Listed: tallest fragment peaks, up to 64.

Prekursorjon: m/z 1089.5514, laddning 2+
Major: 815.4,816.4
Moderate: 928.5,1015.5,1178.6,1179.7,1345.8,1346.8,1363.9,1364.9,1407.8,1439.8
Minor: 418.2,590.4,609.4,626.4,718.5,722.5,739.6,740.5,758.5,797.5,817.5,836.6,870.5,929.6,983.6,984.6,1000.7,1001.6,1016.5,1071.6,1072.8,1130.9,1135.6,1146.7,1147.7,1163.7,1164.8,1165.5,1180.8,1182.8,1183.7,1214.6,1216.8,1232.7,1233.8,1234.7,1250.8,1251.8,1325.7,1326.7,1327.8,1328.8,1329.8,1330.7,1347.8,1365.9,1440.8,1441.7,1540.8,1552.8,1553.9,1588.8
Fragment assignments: 418.2 -> y3 +GWR, 590.4 -> y5 +GN[Deamidated], 718.5 -> y7 +GA, 815.4 -> y8 +P, 928.5 -> y9 +L, 1015.5 -> y10 +S, 1178.6 -> y11 +Y, 1325.7 -> y12 +F, 1439.8 -> y13 +N, 1552.8 -> y14 +I, 626.4 -> b6, 739.6 -> b7 +I, 1000.7 -> b9 +NF, 1163.7 -> b10 +Y, 1250.8 -> b11 +S, 1363.9 -> b12 +L, 1588.8 -> b15 +PGA, 797.5 -> y8-H2O, 609.4 -> b6-NH3, 722.5 -> b7-NH3, 836.6 -> b8-NH3, 983.6 -> b9-NH3, 1146.7 -> b10-NH3, 1232.7 -> b11-H2O, 1233.8 -> b11-NH3, 1345.8 -> b12-H2O, 816.4 -> y8 13C, 929.6 -> y9 13C, 984.6 -> b9-NH3 13C, 1001.6 -> b9 13C, 1016.5 -> y10 13C, 1147.7 -> b10-NH3 13C, 1164.8 -> b10 13C, 1179.7 -> y11 13C, 1234.7 -> b11-NH3 13C, 1251.8 -> b11 13C, 1326.7 -> y12 13C, 1364.9 -> b12 13C, 1440.8 -> y13 13C, 1553.9 -> y14 13C
Rank 1: ALLDNVINFYSLPGAGN[Deamidated]GWR
Est. probability: 95%
Alternatives: none close
Elemental formula: C100H148N26O29; Monoisotopic mass: 2177.0906 Da; Share of listed intensity explained: 81%; Backbone bonds with an ion: 10 of 19; Neutral mass: 2177.088 Da

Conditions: Experimental condition: run type: fraction series; organism: Methanosaeta and Candidatus Velamenicoccus archaeovorus (enrichment culture); material: cells; medium: methanogenic medium with limonene as carbon source; extract: 10 000 S pellet (10kS cells); fraction: gel slice 02. Proteins were proteolysed with trypsin. Spectra from LTQ Orbitrap Velos, fragmentation method CID. Fragments were measured at unit resolution, so match them within 0.5 m/z.